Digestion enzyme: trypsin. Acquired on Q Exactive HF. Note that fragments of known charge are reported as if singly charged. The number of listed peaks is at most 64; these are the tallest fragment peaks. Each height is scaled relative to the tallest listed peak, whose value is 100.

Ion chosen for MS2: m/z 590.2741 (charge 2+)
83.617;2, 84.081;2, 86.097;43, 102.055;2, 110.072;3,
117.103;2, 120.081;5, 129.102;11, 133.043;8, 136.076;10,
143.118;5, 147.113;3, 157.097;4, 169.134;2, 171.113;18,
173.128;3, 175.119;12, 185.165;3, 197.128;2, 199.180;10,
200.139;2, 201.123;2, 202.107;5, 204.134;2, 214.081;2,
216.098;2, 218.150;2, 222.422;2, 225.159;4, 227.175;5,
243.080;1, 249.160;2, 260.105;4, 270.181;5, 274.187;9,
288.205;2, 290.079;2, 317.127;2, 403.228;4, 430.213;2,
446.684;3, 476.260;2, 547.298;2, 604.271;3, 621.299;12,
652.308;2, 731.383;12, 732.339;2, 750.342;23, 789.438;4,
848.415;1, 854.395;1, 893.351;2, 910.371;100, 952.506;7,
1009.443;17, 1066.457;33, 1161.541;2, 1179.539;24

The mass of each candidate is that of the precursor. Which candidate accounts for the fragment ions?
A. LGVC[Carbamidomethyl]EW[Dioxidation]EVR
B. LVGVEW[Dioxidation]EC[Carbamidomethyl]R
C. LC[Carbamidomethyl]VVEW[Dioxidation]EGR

Answer A: LGVC[Carbamidomethyl]EW[Dioxidation]EVR. b and y ions matched to peaks: 11 for A, 4 for B and 2 for C.

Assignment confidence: probable, 90%
Assignments: L/I immonium at 86.097; E immonium at 102.055; GV-CO internal at 129.102; C(cam) immonium at 133.043; a2 at 143.118; GV internal at 157.097; b2 at 171.113; y1 at 175.119; VC[Carbamidomethyl] internal at 260.105; b3 at 270.181; y2 at 274.187; C[Carbamidomethyl]E internal at 290.079; GVC[Carbamidomethyl] internal at 317.127; y3 at 403.228; b4 at 430.213; y6-H2O^2+ at 446.684; y4-NH3 at 604.271; y4 at 621.299; y5 at 750.342; y6-NH3 at 893.351; y6 at 910.371; y7 at 1009.443; y8 at 1066.457; precursor at 1179.539